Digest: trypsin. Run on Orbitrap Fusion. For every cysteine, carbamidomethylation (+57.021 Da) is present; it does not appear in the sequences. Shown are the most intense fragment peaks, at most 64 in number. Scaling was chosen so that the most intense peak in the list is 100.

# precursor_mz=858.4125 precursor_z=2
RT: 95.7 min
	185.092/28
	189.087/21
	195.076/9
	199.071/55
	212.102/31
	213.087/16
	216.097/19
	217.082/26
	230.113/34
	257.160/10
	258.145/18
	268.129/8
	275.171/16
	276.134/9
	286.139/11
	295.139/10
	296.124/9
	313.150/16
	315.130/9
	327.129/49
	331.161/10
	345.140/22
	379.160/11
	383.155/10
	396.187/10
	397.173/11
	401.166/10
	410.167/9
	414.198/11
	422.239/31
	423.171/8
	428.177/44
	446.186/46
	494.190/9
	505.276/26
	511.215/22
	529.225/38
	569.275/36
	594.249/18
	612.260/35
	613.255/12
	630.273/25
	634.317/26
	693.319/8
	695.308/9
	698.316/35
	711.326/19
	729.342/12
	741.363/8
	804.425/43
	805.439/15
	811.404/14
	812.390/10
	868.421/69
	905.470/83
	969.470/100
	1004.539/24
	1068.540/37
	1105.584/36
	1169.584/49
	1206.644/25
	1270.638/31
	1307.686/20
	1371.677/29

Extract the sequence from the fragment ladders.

The precursor has m/z 858.4125 and charge 2+, which gives a neutral mass of 1714.810 Da.

y series from the C-terminal end, starting value H2O + H+ (19.018):
y2 275.171: +256.153 = possibly K + Q (order not shown)
y3 422.239: +147.068 = F
y4 569.275: +147.036 = M(+15.99)
y5 698.316: +129.041 = E
y6 811.404: +113.088 = L/I
y7 868.421: +57.017 = G
y8 969.470: +101.049 = T
y9 1068.540: +99.070 = V
y10 1169.584: +101.044 = T
y11 1270.638: +101.054 = T
y12 1371.677: +101.039 = T
Delta (MH+ - last y): 344.14 = a gap that this step does not resolve

Start at 1.007 (a proton) and follow the b series from the N-terminus:
b2 217.082: +216.075 = possibly D + T, or E + S (order not shown)
b3 345.140: +128.058 = Q
b4 446.186: +101.046 = T

The steps fix [216.075 Da]QTTTVTGLEM[Oxidation]F[256.153 Da], where a mass stands for residues that they leave open. Leu and Ile weigh the same, so both are written L.

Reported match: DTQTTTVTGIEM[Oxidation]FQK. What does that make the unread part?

Gap 216.075 -> DT (216.075)
Gap 256.153 -> QK (256.154)
Whole peptide: calculated 1714.808 Da, measured 1714.810.

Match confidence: 0.99
Peak assignments:
275.171	y2
422.239	y3
569.275	y4
698.316	y5
811.404	y6
868.421	y7
969.470	y8
1068.540	y9
1169.584	y10
1270.638	y11
1371.677	y12
217.082	b2
345.140	b3
446.186	b4
257.160	y2-H2O
258.145	y2-NH3
505.276	y4-CH4SO
634.317	y5-CH4SO
804.425	y7-CH4SO
905.470	y8-CH4SO
1004.539	y9-CH4SO
1105.584	y10-CH4SO
1307.686	y12-CH4SO
741.363	y13-H2O++
199.071	b2-H2O
327.129	b3-H2O
428.177	b4-H2O
529.225	b5-H2O
630.273	b6-H2O
729.342	b7-H2O
189.087	a2
212.102	internal TQ-H2O
230.113	internal TQ
276.134	internal FQ
313.150	internal TQT-H2O
331.161	internal TQT
423.171	internal M[Oxidation]FQ